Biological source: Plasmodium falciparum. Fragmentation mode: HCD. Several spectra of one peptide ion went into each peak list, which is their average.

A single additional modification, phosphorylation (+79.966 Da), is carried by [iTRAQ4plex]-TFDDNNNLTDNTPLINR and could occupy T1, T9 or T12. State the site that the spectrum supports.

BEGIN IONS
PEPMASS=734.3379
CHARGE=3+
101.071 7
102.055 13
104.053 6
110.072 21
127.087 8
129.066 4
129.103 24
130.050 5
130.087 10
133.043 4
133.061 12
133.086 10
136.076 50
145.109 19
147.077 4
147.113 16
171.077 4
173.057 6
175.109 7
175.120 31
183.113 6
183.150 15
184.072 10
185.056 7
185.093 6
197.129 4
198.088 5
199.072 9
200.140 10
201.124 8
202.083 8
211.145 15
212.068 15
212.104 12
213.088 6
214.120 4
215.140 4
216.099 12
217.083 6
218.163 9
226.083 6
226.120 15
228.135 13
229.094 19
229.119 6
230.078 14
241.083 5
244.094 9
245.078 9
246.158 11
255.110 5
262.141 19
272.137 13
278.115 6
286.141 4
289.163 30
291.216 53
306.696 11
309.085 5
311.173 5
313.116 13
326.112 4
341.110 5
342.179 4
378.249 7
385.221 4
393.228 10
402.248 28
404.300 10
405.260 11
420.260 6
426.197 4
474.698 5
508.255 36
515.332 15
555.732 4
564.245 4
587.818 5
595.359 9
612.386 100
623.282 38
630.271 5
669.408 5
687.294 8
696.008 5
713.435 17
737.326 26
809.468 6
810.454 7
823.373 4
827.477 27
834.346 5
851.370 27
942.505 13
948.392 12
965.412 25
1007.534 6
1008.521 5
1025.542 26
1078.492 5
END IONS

The peptide is [iTRAQ4plex]-TFDDNNNLT[Phospho]DNTPLINR; the site is T9. Modification at T9 explains y6 at 713.435, y7 at 827.477 and y8 at 942.505; modification at T12 does not. b3 at 508.255, b4 at 623.282 and b6 at 851.370 can be matched with the modification on T9, but not with it on T1.

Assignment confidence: near certain, 99%
Labelled peaks: 175.120 (y1) | 289.163 (y2) | 402.248 (y3) | 515.332 (y4) | 612.386 (y5) | 306.696 (y5 2+) | 713.435 (y6) | 827.477 (y7) | 942.505 (y8) | 246.158 (b1) | 393.228 (b2) | 508.255 (b3) | 623.282 (b4) | 737.326 (b5) | 851.370 (b6) | 965.412 (b7) | 1078.492 (b8) | 272.137 (y2-NH3) | 385.221 (y3-NH3) | 595.359 (y5-NH3) | 809.468 (y7-H2O) | 810.454 (y7-NH3) | 1025.542 (y9-H3PO4) | 834.346 (b6-NH3) | 948.392 (b7-NH3) | 218.163 (a1) | 823.373 (a6) | 183.150 (internal-PL-CO) | 198.088 (internal-NT-H2O) | 200.140 (internal-NL-CO) | 202.083 (internal-DN-CO) | 211.145 (internal-PL) | 216.099 (internal-NT) | 228.135 (internal-NL) | 229.094 (internal-NN) | 230.078 (internal-DN) | 342.179 (internal-NNL) | 145.109 (cleaved tag)